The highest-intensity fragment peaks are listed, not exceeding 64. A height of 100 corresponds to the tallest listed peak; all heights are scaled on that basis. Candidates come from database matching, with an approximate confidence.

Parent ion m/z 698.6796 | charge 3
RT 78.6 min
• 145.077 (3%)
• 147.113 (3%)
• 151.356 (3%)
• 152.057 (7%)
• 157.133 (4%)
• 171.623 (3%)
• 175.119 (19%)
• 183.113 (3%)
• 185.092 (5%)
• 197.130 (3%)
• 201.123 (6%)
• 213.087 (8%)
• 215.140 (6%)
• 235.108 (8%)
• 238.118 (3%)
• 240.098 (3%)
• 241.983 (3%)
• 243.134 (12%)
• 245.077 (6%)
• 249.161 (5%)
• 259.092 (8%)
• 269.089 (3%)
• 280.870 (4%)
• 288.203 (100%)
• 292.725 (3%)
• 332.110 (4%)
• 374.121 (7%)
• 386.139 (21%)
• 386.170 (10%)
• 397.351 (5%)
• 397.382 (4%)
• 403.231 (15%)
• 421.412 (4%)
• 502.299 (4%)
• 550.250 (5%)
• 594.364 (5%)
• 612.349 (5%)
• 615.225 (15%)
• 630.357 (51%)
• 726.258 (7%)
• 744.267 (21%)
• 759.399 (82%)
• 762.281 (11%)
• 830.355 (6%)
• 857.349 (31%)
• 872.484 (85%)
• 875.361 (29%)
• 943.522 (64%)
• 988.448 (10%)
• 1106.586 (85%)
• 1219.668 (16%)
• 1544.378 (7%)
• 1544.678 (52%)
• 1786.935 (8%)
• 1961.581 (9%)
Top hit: ETASDEEILYALEQVDLR
Probability correct: 99%
Modifications: none; Monoisotopic mass: 2093.0164 Da; Precursor mass error: +0.3 ppm; Backbone bonds with an ion: 11 of 17
Explained peaks:
* 175.119 = y1
* 213.087 = b2-18
* 215.140 = internal EI-28
* 235.108 = internal YA
* 243.134 = internal EI
* 245.077 = internal DE
* 259.092 = internal EE
* 288.203 = y2
* 332.110 = internal SDE
* 374.121 = internal DEE
* 403.231 = y3
* 502.299 = y4
* 612.349 = y5-18
* 615.225 = b6-18
* 630.357 = y5
* 744.267 = b7-18
* 759.399 = y6
* 762.281 = b7
* 857.349 = b8-18
* 872.484 = y7
* 875.361 = b8
* 943.522 = y8
* 988.448 = b9
* 1106.586 = y9
* 1219.668 = y10

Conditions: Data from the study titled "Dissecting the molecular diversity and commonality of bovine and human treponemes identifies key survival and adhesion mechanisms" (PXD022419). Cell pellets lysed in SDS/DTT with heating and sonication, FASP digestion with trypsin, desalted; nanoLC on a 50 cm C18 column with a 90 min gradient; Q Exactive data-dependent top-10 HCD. The sample: organism: Treponema phagedenis; material: cell pellet. The enzyme used for digestion was trypsin. The mass spectrometer was Q Exactive.